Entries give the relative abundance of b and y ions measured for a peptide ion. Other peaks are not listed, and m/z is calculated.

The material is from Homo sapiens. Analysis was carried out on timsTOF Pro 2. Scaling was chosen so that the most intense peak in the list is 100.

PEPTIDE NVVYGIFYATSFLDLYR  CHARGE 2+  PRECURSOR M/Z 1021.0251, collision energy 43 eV
214.12	49	b2
313.19	47	b3
338.18	71	y2
451.27	100	y3
476.25	51	b4
533.27	13	b5
566.29	69	y4
646.36	96	b6
679.38	79	y5
793.42	65	b7
826.45	59	y6
913.48	56	y7
956.49	59	b8
1014.53	45	y8
1085.56	26	y9
1128.57	14	b10
1248.63	46	y10
1395.69	26	y11
1565.80	60	y13

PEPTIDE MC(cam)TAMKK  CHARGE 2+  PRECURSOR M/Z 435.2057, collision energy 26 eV
275.21	73	y2
292.08	76	b2
406.25	57	y3
464.16	78	b4
477.29	47	y4
578.33	100	y5
738.36	77	y6

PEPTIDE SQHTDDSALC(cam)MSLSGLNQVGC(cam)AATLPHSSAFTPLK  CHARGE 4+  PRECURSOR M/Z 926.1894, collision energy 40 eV
353.16	9	b3
357.25	22	y3
421.67	16	b8 2+
454.20	12	b4
458.30	19	y4
478.21	28	b9 2+
494.27	11	y9 2+
542.79	13	y10 2+
558.22	52	b10 2+
569.23	11	b5
599.33	14	y11 2+
605.37	10	y5
623.74	22	b11 2+
649.86	10	y12 2+
667.26	41	b12 2+
676.40	9	y6
684.26	15	b6
685.38	13	y13 2+
720.90	6	y14 2+
723.80	23	b13 2+
763.43	9	y7
767.32	28	b14 2+
771.29	27	b7
795.83	25	b15 2+
800.91	22	y15 2+
829.42	100	y16 2+
842.33	51	b8
850.47	17	y8
852.37	13	b16 2+
878.96	38	y17 2+
909.39	10	b17 2+
942.99	32	y18 2+
955.41	42	b9
973.42	18	b18 2+
987.53	11	y9
1000.01	18	y19 2+
1022.96	11	b19 2+
1051.47	4	b20 2+
1056.55	14	y20 2+
1084.58	23	y10
1085.06	76	y21 2+
1115.44	22	b10
1128.58	46	y22 2+
1185.12	22	y23 2+
1197.66	10	y11
1228.63	8	y24 2+
1246.48	15	b11
1294.15	8	y25 2+
1298.71	7	y12
1309.59	4	b25 2+
1333.51	14	b12
1369.75	7	y13
1374.17	12	y26 2+
1426.64	15	b27 2+
1440.78	8	y14
1446.60	7	b13
1533.63	5	b14
1590.65	4	b15
1657.84	1	y16